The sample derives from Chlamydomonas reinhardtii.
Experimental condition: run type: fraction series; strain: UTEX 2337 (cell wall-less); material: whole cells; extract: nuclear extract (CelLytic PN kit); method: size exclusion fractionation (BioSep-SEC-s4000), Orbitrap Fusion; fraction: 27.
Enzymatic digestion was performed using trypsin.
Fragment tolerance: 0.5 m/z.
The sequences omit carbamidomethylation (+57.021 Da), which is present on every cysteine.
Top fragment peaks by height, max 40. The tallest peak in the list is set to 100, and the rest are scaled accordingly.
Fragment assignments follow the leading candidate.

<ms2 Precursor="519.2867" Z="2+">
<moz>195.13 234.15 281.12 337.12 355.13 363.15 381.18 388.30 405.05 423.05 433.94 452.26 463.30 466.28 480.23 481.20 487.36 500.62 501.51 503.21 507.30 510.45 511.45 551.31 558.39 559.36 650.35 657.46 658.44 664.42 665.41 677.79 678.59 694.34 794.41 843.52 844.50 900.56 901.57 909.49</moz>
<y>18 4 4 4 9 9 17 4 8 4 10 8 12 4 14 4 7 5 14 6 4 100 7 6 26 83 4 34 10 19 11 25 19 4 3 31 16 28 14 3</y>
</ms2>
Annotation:
- b2+, 195.13
- b3-H2O+, 363.15
- b3+, 381.18
- y3+, 388.30
- a4+, 452.26
- b4+, 480.23
- b4+ isotope, 481.20
- y4+, 487.36
- parent-H2O++, 510.45
- b5+, 551.31
- y5+, 558.39
- b6+, 650.35
- y6+, 657.46
- y6+ isotope, 658.44
- y7+, 843.52
- y7+ isotope, 844.50
- y8+, 900.56
- y8+ isotope, 901.57
Peptide call: HGWVAVVNR
Match probability: 0.99
Elemental formula: C47H72N16O11; Calculated monoisotopic mass: 1036.5566 Da; Intensity explained: 57%; Species: Chlamydomonas reinhardtii; Residues whose order the peaks leave open: V7-R9